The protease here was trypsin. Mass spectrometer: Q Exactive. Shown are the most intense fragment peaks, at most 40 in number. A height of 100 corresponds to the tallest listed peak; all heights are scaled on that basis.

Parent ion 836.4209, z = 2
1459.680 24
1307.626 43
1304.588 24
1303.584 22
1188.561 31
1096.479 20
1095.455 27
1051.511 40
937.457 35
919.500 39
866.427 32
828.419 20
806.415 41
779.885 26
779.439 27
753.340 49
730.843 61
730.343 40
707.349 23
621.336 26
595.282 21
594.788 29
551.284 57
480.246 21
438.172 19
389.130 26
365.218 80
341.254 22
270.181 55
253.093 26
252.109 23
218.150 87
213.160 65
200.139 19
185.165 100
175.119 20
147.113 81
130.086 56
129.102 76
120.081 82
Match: IVGVDHNAISDADFAK
P(correct): 0.99
Modifications: none
Theoretical neutral mass: 1670.8264 Da
Precursor error: +0.5 ppm
Matched intensity: 89%
Cleavages seen: 14 of 15
Residues the ladder does not order: S10-D11
Explained peaks: Imm-F = 120.081, y1-H2O+ = 129.102, y1-NH3+ = 130.086, y1+ = 147.113, a2+ = 185.165, y2-H2O+ = 200.139, b2+ = 213.160, y2+ = 218.150, int. HN = 252.109, int. DH = 253.093, b3+ = 270.181, y3+ = 365.218, int. SDAD = 389.130, int. DHNA = 438.172, y4+ = 480.246, y5+ = 551.284, y11++ = 594.788, b6+ = 621.336, y14++ = 730.343, y14++ M+1 = 730.843, y7+ = 753.340, y15++ = 779.885, b8+ = 806.415, y8+ = 866.427, b9+ = 919.500, y9+ = 937.457, y10+ = 1051.511, y11+ = 1188.561, y12+ = 1303.584, y12+ M+1 = 1304.588, b13+ = 1307.626, y14+ = 1459.680